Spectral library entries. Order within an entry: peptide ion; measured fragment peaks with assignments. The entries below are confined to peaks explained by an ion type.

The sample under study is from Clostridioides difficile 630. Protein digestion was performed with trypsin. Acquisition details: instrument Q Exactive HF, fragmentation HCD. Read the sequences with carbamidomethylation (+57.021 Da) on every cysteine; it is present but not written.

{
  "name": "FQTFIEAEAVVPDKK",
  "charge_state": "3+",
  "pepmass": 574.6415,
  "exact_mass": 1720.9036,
  "moz": [102.055,120.081,129.103,130.087,147.113,173.092,197.129,201.087,213.086,221.129,249.124,259.109,275.208,276.134,341.183,377.180,487.287,506.241,586.355,685.423,756.463,885.510,1085.579],
  "int": [18.2,100.0,42.7,5.0,22.8,3.7,5.4,6.6,4.1,16.2,13.8,5.2,19.3,15.7,16.3,4.2,57.8,4.1,22.0,7.0,11.0,3.9,11.7],
  "ann": ["imm. E","imm. F","y_1-H2O","y_1-NH3","y_1","int EA-CO","int VP","int EA","int PD","int TF-CO","int TF","b_2-NH3","y_2","b_2","int PDK","b_3","y_4","b_4-H2O","y_5","y_6","y_7","y_8","y_10"]
}
Conf.: 99%